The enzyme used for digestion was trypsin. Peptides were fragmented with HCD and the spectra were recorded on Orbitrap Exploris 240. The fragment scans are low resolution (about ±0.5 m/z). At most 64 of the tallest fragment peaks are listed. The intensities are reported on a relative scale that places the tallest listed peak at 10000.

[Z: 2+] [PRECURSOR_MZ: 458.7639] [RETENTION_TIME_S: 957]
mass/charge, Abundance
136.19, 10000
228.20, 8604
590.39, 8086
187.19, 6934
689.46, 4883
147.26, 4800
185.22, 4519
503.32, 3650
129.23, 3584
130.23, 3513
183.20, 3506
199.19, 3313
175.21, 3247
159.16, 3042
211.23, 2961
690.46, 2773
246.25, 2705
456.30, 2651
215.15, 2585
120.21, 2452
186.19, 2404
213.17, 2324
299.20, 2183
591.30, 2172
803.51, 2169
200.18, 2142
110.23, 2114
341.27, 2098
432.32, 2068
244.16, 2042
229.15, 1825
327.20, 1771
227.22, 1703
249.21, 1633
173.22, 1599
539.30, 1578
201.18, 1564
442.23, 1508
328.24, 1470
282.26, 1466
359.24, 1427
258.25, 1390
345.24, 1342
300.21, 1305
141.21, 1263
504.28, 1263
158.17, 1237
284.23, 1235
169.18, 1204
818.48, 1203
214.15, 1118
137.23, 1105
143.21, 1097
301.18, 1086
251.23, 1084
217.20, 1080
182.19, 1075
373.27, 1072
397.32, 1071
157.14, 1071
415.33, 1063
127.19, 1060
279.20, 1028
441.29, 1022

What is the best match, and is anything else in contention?
* LNVSASIGR (99%)

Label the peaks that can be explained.
y1-H2O 157.14; y1-NH3 158.17; y1 175.21; b2-NH3 211.23; y2-NH3 215.15; b2 228.20; a3 299.20; b3 327.20; y3 345.24; y4-NH3 415.33; y4 432.32; y5 503.32; y5 isotope 504.28; y6 590.39; y6 isotope 591.30; y7 689.46; y7 isotope 690.46; y8 803.51

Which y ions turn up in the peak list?
y1, y3, y4, y5, y6, y7 and y8.

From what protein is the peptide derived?
Transmembrane protein 214-A (726030, A0A7M7LMR3), residues 317 to 325.